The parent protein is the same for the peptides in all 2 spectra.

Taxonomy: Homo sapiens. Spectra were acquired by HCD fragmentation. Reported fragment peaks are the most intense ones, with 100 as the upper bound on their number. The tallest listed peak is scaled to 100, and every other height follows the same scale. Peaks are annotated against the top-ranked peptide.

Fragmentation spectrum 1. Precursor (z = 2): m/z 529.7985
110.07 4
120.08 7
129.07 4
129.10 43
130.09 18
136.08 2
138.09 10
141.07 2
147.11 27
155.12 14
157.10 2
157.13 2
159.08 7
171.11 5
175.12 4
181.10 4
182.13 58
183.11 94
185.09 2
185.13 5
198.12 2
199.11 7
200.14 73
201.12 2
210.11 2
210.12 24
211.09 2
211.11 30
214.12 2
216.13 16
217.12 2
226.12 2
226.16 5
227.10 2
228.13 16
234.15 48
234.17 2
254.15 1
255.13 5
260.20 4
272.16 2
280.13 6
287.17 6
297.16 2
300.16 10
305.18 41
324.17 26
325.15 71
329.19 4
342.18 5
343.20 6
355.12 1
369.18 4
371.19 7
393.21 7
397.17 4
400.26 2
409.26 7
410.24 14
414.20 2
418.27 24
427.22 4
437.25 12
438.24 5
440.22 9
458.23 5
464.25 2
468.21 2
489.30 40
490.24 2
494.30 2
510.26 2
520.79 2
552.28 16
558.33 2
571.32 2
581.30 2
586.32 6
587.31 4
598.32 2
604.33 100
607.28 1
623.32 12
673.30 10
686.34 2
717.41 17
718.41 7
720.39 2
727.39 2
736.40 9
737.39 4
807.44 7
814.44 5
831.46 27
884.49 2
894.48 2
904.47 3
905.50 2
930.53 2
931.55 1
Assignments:
147.11 → y1 +K
234.15 → y2 +S
305.18 → y3 +A
418.27 → y4 +L
489.30 → y5 +A
604.33 → y6 +N(deam)
717.41 → y7 +I
831.46 → y8 +N
930.53 → y9 +V
228.13 → b2 +QV
342.18 → b3 +N
129.10 → y1-H2O
130.09 → y1-NH3
216.13 → y2-H2O
217.12 → y2-NH3
287.17 → y3-H2O
400.26 → y4-H2O
586.32 → y6-H2O
587.31 → y6-NH3
814.44 → y8-NH3
210.12 → b2-H2O
211.11 → b2-NH3
324.17 → b3-H2O
325.15 → b3-NH3
437.25 → b4-H2O
552.28 → b5-H2O
623.32 → b6-H2O
736.40 → b7-H2O
807.44 → b8-H2O
894.48 → b9-H2O
200.14 → a2
520.79 → parent-H2O²⁺
141.07 → int AS-H2O
157.13 → int AL-CO
159.08 → int AS
185.13 → int AL
214.12 → int VN
254.15 → int LAS-H2O
272.16 → int LAS
300.16 → int IN(deam)A
343.20 → int ALAS
371.19 → int N(deam)ALA
414.20 → int NIN(deam)A
Ranked matches:
1) QVNIN(deam)ALASK	secure

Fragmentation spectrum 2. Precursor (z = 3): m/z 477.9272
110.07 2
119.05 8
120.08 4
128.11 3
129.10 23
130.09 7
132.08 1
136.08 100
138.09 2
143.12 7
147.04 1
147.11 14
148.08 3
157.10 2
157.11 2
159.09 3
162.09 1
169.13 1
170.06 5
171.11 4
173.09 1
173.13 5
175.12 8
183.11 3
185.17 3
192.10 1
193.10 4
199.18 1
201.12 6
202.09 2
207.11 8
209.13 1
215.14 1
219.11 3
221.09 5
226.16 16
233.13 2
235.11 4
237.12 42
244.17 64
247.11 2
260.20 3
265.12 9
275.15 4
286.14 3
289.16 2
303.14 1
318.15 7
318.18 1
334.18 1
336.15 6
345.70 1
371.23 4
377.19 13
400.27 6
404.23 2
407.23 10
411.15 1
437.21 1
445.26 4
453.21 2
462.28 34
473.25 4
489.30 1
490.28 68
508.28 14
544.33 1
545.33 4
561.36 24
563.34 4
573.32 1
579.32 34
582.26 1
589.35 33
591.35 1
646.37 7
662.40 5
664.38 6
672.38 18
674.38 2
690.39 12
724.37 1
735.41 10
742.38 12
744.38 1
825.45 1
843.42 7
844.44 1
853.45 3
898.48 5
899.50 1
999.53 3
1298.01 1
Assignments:
147.11 → y1 +K
244.17 → y2 +P
407.23 → y3 +Y
508.28 → y4 +T
579.32 → y5 +A
742.38 → y6 +Y
843.42 → y7 +T
377.19 → b3 +RYG
490.28 → b4 +L
589.35 → b5 +V
690.39 → b6 +T
345.70 → b6²⁺
853.45 → b7 +Y
129.10 → y1-H2O
130.09 → y1-NH3
226.16 → y2-H2O
724.37 → y6-H2O
303.14 → b2-NH3
473.25 → b4-NH3
672.38 → b6-H2O
462.28 → a4
662.40 → a6
143.12 → int GL-CO
171.11 → int GL
173.09 → int AT
173.13 → int VT-CO
183.11 → int VT-H2O
193.10 → int YG-CO
201.12 → int VT
207.11 → int YA-CO
221.09 → int YG
235.11 → int YA
237.12 → int TY-CO
247.11 → int TY-H2O
265.12 → int TY
318.15 → int TYA-H2O
334.18 → int YGL
336.15 → int TYA
371.23 → int GLVT
437.21 → int TYAT
136.08 → imm. Y
Ranked matches:
1) RYGLVTYATYPK	secure

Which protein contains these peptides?
Complement factor B (CFB, P00751).

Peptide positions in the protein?
RYGLVTYATYPK (308-319), QVNINALASK (436-445).

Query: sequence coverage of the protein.
3%, that is 22 of 764 residues.